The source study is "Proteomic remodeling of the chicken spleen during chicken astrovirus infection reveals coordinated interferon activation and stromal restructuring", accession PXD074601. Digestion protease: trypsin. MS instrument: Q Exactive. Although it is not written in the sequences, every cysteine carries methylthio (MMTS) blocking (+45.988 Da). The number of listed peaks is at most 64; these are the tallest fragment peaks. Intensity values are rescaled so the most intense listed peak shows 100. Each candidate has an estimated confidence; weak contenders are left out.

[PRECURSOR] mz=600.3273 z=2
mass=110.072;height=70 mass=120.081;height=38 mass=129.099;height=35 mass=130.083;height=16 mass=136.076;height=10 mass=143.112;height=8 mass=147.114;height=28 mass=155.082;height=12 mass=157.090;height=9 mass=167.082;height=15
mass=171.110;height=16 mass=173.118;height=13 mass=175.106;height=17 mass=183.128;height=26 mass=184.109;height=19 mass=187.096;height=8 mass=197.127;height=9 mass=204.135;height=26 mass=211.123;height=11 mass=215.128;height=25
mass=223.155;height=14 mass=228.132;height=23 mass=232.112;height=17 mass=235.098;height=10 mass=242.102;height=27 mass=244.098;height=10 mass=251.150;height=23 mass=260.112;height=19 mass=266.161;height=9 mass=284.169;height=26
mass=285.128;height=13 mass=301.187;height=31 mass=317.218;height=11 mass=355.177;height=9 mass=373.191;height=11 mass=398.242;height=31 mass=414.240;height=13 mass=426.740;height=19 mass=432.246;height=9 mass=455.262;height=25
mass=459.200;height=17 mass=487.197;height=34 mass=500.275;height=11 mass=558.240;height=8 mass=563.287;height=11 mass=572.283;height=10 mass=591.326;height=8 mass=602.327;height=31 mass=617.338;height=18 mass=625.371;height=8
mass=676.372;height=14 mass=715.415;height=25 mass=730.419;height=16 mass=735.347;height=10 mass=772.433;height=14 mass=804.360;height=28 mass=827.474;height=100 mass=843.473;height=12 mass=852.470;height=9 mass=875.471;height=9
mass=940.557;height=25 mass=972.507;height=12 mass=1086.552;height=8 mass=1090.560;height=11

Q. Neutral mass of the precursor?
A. The value is 1198.640 Da, the product of (m/z − 1.00728) and 2.

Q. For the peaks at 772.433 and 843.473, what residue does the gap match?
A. Taking the difference yields 71.040, in agreement with alanine (A), residue mass 71.037.

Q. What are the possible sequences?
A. INEAFDLLHK
Chance of being right: 99%
Alternative assignments: n/a

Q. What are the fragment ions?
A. 110.072 H immonium; 120.081 F immonium; 147.114 y1; 284.169 y2; 228.132 b2; 772.433 y6; 972.507 y8; 843.473 y7; 266.161 y2-H2O; 591.326 p-H2O++; 625.371 y5; 1086.552 y9

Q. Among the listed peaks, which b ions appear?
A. b2.

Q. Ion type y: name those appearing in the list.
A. y1, y2, y5, y6, y7, y8 and y9.